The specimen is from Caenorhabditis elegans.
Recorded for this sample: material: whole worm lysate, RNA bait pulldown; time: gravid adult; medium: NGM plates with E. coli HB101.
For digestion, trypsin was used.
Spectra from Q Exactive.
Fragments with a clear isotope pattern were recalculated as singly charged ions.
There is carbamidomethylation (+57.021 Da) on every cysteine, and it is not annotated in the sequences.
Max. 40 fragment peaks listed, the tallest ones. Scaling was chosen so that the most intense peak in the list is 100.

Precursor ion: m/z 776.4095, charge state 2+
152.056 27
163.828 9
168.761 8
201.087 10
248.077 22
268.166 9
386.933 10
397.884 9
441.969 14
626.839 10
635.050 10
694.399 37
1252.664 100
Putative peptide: (+42.01)-ASVPSSSSLPVSHVR
Probability: 0.60
Other candidates: none
Fragment assignments:
152.056 27 ?
163.828 9 ?
168.761 8 ?
201.087 10 b2
248.077 22 ?
268.166 9 ?
386.933 10 ?
397.884 9 ?
441.969 14 ?
626.839 10 y12^2+
635.050 10 ?
694.399 37 y6
1252.664 100 y12